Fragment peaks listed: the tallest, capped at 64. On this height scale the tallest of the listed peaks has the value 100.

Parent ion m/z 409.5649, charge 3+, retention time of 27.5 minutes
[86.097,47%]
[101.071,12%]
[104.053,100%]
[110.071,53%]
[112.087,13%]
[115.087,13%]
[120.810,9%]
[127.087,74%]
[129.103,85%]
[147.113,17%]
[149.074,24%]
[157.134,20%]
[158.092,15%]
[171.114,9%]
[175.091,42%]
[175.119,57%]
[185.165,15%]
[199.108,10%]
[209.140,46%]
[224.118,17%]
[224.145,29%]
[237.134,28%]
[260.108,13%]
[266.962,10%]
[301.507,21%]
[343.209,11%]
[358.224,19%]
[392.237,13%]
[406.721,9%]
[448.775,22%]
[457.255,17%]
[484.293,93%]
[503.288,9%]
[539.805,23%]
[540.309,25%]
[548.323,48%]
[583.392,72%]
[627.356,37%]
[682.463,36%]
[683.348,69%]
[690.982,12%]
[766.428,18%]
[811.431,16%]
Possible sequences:
1) MQALRPNIQR | very high
Formula: C51H91N19O14S | Bonds covered: 7 of 9 | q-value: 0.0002 | Species: Streptomyces peucetius | Precursor neutral mass: 1225.673 Da | Order taken from the database: P6-N7, I8-Q9
Peak identities:
[86.097,47%] [Imm-L/I]
[101.071,12%] [Imm-Q]
[104.053,100%] [Imm-M]
[110.071,53%] [?]
[112.087,13%] [Imm-R-NH3]
[115.087,13%] [?]
[120.810,9%] [?]
[127.087,74%] [?]
[129.103,85%] [?]
[147.113,17%] [?]
[149.074,24%] [?]
[157.134,20%] [?]
[158.092,15%] [y(1)-NH3]
[171.114,9%] [?]
[175.091,42%] [?]
[175.119,57%] [y(1)]
[185.165,15%] [?]
[199.108,10%] [?]
[209.140,46%] [?]
[224.118,17%] [?]
[224.145,29%] [?]
[237.134,28%] [?]
[260.108,13%] [b(2)]
[266.962,10%] [?]
[301.507,21%] [?]
[343.209,11%] [?]
[358.224,19%] [?]
[392.237,13%] [y(6)^2+]
[406.721,9%] [?]
[448.775,22%] [y(7)^2+]
[457.255,17%] [?]
[484.293,93%] [y(8)^2+]
[503.288,9%] [?]
[539.805,23%] [y(9)-NH3^2+]
[540.309,25%] [y(9)-NH3^2+ iso1]
[548.323,48%] [y(9)^2+]
[583.392,72%] [?]
[627.356,37%] [y(5)]
[682.463,36%] [?]
[683.348,69%] [?]
[690.982,12%] [?]
[766.428,18%] [y(6)-NH3]
[811.431,16%] [b(7)]

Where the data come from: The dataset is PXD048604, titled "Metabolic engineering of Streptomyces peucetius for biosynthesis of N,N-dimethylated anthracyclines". Source species: Streptomyces peucetius subsp. caesius. The peptides come from proteins digested with trypsin. These are HCD spectra acquired on Q Exactive HF.